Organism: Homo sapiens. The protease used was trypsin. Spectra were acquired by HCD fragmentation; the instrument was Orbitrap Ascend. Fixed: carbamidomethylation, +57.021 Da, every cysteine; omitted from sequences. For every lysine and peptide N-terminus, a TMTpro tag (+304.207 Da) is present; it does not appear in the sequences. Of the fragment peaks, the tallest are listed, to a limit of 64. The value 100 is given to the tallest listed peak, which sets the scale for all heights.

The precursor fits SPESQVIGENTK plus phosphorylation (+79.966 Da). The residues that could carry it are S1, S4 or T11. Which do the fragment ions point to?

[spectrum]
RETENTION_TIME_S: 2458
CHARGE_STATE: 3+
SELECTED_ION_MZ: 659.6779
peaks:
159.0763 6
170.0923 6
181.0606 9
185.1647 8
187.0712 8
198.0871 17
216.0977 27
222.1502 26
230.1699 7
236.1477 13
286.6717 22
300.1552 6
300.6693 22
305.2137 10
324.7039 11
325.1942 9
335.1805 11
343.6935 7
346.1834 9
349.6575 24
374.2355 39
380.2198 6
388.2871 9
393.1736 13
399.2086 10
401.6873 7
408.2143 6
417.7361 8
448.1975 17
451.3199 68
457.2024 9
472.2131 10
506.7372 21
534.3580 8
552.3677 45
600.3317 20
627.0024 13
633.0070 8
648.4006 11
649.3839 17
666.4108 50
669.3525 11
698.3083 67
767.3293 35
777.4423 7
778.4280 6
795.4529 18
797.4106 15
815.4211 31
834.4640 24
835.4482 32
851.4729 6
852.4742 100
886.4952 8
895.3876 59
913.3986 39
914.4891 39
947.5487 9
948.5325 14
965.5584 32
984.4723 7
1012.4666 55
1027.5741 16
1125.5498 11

Compatible with b1 at 472.2131 and b3 at 698.3083: S1. Not compatible: S4. The evidence from b3 at 698.3083, y5 at 852.4742 and b6 at 1012.4666 fits S1 and not T11. The peptide is S[Phospho]PESQVIGENTK; the site is S1.

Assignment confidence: 99%
Peak labels:
int(GE-28): 159.0763
int(GE): 187.0712
int(SQ-18): 198.0871
int(SQ): 216.0977
int(IGE): 300.1552
intact tag: 305.2137
y3-18^2+: 324.7039
y3-17^2+: 325.1942
y5-18^2+: 417.7361
y1: 451.3199
b1: 472.2131
y2-18: 534.3580
y2: 552.3677
b3-98: 600.3317
y3-18: 648.4006
y3-17: 649.3839
y3: 666.4108
b3: 698.3083
b4-18: 767.3293
y4-18: 777.4423
y4-17: 778.4280
y4: 795.4529
b5-98: 815.4211
y5-18: 834.4640
y5-17: 835.4482
y5: 852.4742
b5-18: 895.3876
b5: 913.3986
b6-98: 914.4891
y6-18: 947.5487
y6-17: 948.5325
y6: 965.5584
a6: 984.4723
b6: 1012.4666
b7-98: 1027.5741
b7: 1125.5498